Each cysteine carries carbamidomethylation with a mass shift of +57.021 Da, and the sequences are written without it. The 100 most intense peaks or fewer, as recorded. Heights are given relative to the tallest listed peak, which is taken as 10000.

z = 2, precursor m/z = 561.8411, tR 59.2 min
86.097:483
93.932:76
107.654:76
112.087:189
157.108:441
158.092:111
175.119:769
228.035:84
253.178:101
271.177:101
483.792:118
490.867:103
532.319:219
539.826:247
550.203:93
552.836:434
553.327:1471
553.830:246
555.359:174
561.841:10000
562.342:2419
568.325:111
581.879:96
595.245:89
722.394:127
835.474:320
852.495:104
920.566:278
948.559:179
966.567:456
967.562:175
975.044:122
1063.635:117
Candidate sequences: {"RPNVTPGLIR": "99%"}
Mods: none | Monoisotopic mass: 1121.6669 Da | Error: +0.6 ppm | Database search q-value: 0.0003 | Measured neutral mass: 1121.668 Da | Residues whose order the peaks leave open: P2-T5, P6-G7
Fragment assignments:
- imm(L/I), 86.097
- imm(R-NH3), 112.087
- y1-H2O, 157.108
- y1-NH3, 158.092
- y1, 175.119
- y2-NH3, 271.177
- y9^2, 483.792
- prec-H2O^2, 552.836
- prec-NH3^2, 553.327
- prec-NH3^2 isotope, 553.830
- y5, 555.359
- prec^2, 561.841
- prec^2 isotope, 562.342
- b5, 568.325
- b7, 722.394
- b8, 835.474
- y8-NH3, 852.495
- a9, 920.566
- b9, 948.559
- y9, 966.567
- y9 isotope, 967.562

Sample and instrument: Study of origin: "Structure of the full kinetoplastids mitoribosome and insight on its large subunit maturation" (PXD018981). Species listed for the study: Leishmania tarentolae and Trypanosoma cruzi cruzi. Peptides were produced with trypsin as the protease. Spectrometer: Q Exactive.